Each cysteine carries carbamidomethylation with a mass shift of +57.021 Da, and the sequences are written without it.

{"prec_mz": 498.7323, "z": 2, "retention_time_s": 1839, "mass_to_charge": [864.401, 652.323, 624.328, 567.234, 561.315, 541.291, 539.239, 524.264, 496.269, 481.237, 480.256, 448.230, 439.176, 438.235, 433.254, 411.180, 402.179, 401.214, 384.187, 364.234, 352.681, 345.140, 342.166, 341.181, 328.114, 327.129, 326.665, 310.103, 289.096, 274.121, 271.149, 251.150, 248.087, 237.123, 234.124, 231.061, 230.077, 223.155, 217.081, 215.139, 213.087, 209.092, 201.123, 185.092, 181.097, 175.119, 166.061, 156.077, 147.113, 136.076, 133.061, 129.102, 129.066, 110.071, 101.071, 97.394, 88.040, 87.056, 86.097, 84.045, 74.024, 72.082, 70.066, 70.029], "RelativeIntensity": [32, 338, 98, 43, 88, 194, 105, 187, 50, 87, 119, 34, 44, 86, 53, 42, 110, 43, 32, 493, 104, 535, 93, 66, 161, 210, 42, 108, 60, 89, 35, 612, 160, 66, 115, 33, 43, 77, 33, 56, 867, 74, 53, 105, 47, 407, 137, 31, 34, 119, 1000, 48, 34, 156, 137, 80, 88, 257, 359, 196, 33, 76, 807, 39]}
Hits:
  IHLCQPDN, almost certain, 99%
PTMs: only the fixed ones
Theoretical neutral mass: 995.4495 Da
Precursor error: +0.6 ppm
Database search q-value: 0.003
Precursor neutral mass: 995.450 Da
Peak annotations:
* 133.06 = y1
* 213.09 = internal PD
* 70.07 = P immonium
* 251.15 = b2
* 345.14 = y3
* 364.23 = b3
* 86.10 = L/I immonium
* 652.32 = b5
* 87.06 = N immonium
* 327.13 = y3-H2O
* 84.05 = Q-NH3 immonium
* 524.26 = b4
* 328.11 = y3-NH3
* 248.09 = y2
* 110.07 = H immonium
* 101.07 = Q immonium
* 402.18 = internal LCQ
* 185.09 = internal PD-CO
* 539.24 = internal HLCQ
* 624.33 = a5
* 274.12 = internal LC
* 88.04 = D immonium
* 223.16 = a2
* 289.10 = internal CQ
* 496.27 = a4
* 230.08 = y2-H2O
* 411.18 = internal HLC
* 326.67 = b5²⁺
* 231.06 = y2-NH3
* 864.40 = b7

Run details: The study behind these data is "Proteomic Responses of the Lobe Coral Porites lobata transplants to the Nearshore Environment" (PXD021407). Sample origin: Porites lobata. The sample: material: coral fragment; extract: host S9 post-mitochondrial protein fraction, tryptic digest. Proteins were digested with trypsin. These are HCD spectra acquired on Q Exactive.